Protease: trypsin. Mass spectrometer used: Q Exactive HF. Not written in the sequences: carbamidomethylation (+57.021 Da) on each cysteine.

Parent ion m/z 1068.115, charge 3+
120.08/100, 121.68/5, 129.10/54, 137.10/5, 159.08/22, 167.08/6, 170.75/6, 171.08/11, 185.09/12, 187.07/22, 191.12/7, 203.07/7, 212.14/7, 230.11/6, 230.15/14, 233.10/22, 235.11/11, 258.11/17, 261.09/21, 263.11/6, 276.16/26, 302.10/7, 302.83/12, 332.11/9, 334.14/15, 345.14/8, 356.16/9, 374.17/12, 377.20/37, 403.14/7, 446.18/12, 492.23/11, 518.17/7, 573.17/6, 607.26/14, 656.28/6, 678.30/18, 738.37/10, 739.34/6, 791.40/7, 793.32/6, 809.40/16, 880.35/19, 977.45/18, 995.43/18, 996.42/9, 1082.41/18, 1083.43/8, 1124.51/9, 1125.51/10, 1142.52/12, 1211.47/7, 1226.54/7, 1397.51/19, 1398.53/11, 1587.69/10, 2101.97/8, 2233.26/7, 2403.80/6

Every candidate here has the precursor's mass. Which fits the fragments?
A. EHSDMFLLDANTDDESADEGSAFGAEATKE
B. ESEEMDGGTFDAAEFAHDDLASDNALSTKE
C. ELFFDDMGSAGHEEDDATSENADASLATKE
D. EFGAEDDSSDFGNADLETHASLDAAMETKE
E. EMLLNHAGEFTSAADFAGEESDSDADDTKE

E fits best.

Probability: 99%
Peak annotations: Imm-F at 120.08 | y3 at 377.20 | y2 at 276.16 | int(SA) at 159.08 | a2 at 233.10 | int(GE) at 187.07 | b2 at 261.09 | y8 at 880.35 | y13 at 1397.51 | y6 at 678.30 | y10 at 1082.41 | b9-H2O at 977.45 | int(AGE) at 258.11 | b7 at 809.40 | int(GEF) at 334.14 | y5 at 607.26 | int(TK) at 230.15 | b10 at 1142.52 | b3 at 374.17 | y4 at 492.23 | b10-NH3 at 1125.51 | b6 at 738.37 | b15 at 1587.69 | b10-H2O at 1124.51 | int(ESD) at 332.11 | b3-H2O at 356.16 | int(SAAD) at 345.14 | int(GEES) at 403.14 | int(SD) at 203.07 | y11 at 1211.47 | int(TK-H2O) at 212.14 | b7-H2O at 791.40 | b11-NH3 at 1226.54 | int(DAD) at 302.10 | int(SAA) at 230.11 | y7 at 793.32